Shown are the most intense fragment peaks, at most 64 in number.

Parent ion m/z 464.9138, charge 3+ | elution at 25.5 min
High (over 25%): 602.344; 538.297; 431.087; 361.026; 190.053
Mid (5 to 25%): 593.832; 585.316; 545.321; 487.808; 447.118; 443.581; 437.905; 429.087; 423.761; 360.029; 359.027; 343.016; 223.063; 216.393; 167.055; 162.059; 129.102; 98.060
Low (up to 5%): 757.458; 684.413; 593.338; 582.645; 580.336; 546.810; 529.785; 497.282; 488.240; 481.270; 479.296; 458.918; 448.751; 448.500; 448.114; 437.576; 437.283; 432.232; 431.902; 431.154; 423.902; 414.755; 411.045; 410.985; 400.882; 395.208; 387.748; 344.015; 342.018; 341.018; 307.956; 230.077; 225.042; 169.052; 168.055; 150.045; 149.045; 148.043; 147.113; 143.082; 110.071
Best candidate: [Acetyl]-M[Oxidation]NDTVTIRTRK (favoured, 75%); or [Acetyl]-M[Oxidation]NDTVTLRTRK (outside chance, 20%)
The sequence fits with Ile and with Leu.
Ion assignments (top candidate): y1-H2O (129.102) | y1 (147.113) | a1 (162.059) | b1 (190.053) | y6++ (387.748) | y7++ (437.283) | precursor-CH4SO+++ (443.581) | y8-NH3++ (479.296) | y8++ (487.808) | y9++ (545.321) | y10-H2O++ (593.338) | y10-NH3++ (593.832) | y10++ (602.344) | y6-NH3 (757.458)

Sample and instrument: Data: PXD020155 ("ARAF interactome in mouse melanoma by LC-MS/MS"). Sample origin: Mus musculus. The sample: strain: NRAS-mutated mouse melanoma cells; material: cultured melanoma cells; medium: HAM F-12 with 10% fetal bovine serum; extract: anti-ARAF immunoprecipitation, on-bead tryptic digest. Proteolysis: trypsin. Fragmentation was carried out by HCD, with Q Exactive HF-X as the instrument.